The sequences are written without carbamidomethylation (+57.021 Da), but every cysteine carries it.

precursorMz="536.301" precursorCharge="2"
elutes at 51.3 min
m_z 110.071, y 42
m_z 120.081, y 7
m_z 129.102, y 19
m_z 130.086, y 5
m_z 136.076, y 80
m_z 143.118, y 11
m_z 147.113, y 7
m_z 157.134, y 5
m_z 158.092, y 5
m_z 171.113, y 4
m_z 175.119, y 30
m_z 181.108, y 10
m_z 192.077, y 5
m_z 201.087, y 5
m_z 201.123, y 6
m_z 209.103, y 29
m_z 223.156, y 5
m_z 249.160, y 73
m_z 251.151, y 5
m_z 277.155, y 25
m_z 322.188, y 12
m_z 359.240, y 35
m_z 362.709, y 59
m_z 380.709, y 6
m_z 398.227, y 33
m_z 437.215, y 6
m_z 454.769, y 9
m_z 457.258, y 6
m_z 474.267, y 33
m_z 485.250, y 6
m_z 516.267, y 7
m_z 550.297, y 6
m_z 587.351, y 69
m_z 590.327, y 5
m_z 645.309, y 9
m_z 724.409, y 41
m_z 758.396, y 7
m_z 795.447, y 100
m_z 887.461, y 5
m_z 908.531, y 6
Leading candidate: YIAHLDLAR (0.99)
Chemical formula: C49H78N14O13; Calculated mass: 1070.5873 Da; Bonds covered: 7 of 8
Peak assignments:
175.119: y1
359.240: y3
474.267: y4
587.351: y5
724.409: y6
362.709: y6(2+)
795.447: y7
398.227: y7(2+)
908.531: y8
454.769: y8(2+)
277.155: b2
485.250: b4
158.092: y1-NH3
249.160: a2
457.258: a4
181.108: internal AH-CO
209.103: internal AH
223.156: internal HL-CO
251.151: internal HL
322.188: internal IAH
437.215: internal AHLD
110.071: immonium H
136.076: immonium Y

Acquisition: Digestion protease: trypsin. Acquisition details: instrument Orbitrap Exploris 480, fragmentation HCD.